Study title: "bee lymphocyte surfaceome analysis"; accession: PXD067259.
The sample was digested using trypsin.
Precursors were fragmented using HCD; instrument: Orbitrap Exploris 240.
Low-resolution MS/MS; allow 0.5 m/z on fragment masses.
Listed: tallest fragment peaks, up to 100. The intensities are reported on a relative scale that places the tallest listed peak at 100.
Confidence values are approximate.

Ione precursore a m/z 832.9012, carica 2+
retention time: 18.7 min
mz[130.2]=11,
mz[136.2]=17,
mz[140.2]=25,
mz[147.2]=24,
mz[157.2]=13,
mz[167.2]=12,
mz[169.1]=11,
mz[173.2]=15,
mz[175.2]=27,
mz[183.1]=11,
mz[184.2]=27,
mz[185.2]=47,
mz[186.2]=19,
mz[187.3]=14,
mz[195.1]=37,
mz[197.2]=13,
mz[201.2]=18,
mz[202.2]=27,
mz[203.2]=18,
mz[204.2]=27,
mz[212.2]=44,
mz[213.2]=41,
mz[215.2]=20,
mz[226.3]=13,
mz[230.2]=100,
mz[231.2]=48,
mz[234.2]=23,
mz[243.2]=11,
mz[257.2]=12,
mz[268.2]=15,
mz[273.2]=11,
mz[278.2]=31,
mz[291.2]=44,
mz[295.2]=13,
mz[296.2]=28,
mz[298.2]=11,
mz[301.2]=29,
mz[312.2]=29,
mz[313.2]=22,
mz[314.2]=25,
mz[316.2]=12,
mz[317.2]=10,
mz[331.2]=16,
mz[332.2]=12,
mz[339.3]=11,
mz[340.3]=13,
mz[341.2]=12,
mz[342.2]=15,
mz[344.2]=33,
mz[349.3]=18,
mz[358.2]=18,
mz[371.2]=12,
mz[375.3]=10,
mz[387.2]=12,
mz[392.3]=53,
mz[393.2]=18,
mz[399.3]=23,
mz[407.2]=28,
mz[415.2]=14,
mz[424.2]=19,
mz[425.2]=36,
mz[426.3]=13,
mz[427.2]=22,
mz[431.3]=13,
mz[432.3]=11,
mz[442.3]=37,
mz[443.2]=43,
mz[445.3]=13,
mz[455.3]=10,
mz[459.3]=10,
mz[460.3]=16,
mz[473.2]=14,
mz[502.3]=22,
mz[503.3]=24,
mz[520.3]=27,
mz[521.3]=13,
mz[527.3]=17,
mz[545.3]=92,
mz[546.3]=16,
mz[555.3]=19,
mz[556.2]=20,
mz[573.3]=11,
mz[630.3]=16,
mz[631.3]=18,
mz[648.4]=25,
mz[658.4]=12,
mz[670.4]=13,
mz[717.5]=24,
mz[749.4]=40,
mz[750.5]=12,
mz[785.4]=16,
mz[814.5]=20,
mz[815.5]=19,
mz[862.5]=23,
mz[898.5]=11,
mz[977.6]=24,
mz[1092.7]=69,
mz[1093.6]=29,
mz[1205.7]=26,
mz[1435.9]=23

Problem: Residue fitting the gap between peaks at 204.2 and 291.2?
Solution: Here the gap is 87.0, a match for serine (S) with its residue mass of 87.0.

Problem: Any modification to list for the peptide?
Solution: No reportable modification.

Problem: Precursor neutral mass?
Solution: Mass (neutral) 1663.788 Da, computed as (m/z − 1.00728) × 2.

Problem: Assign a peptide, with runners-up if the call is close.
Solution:
* QTTEIDDLTQQTSGK - high, 99%

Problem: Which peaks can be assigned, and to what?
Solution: 230.2 (b2), 545.3 (a5), 1092.7 (y10), 392.3 (y4), 212.2 (b2-H2O), 291.2 (y3), 443.2 (b4-NH3), 749.4 (y7), 442.3 (b4-H2O), 1093.6 (y10+i), 520.3 (y5), 204.2 (y2), 202.2 (a2), 1205.7 (y11), 314.2 (b3-NH3), 648.4 (y6), 503.3 (y5-NH3), 977.6 (y9), 147.2 (y1), 862.5 (y8), 1435.9 (y13), 502.3 (y5-H2O), 556.2 (b5-NH3), 555.3 (b5-H2O), 393.2 (y4+i), 630.3 (y6-H2O), 331.2 (b3), 785.4 (b7-H2O), 460.3 (b4), 670.4 (b6-H2O), 750.5 (y7+i), 898.5 (b8-H2O), 573.3 (b5), 375.3 (y7^2 or y4-NH3)

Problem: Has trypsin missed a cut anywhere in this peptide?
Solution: No, none.